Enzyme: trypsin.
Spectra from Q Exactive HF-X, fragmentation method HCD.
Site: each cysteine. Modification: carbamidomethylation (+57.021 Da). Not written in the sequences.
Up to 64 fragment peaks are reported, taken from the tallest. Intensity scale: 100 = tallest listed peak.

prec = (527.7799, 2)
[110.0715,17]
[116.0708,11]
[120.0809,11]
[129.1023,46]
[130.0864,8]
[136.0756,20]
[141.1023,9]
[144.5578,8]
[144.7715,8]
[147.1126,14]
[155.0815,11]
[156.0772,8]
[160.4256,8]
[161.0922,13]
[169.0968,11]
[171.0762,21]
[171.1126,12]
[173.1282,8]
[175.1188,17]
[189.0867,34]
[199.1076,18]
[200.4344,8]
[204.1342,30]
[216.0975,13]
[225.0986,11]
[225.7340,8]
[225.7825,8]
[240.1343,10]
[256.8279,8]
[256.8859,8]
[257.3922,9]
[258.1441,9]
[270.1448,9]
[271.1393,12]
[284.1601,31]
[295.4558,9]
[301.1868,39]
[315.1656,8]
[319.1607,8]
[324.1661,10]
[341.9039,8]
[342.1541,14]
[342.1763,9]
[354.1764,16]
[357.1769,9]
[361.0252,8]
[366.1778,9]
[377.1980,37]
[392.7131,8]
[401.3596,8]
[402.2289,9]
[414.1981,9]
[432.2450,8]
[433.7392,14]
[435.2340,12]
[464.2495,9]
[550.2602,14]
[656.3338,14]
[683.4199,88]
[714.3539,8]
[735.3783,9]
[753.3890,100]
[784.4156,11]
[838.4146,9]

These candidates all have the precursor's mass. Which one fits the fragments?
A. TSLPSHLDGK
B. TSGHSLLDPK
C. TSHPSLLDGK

A, namely TSLPSHLDGK. Count of matched b and y ions: 9 for A, 3 for B and 6 for C.

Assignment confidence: very high, 99%
Ions assigned: imm(H) = 110.0715, y1-18 = 129.1023, y1-17 = 130.0864, y1 = 147.1126, a2 = 161.0922, b2-18 = 171.0762, b2 = 189.0867, y2 = 204.1342, b3-18 = 284.1601, y3 = 319.1607, int(HLD) = 366.1778, y7^2+ = 377.1980, y4 = 432.2450, y8^2+ = 433.7392, int(LPSH) = 435.2340, int(PSHLD) = 550.2602, y6 = 656.3338, y7-18 = 735.3783, y7 = 753.3890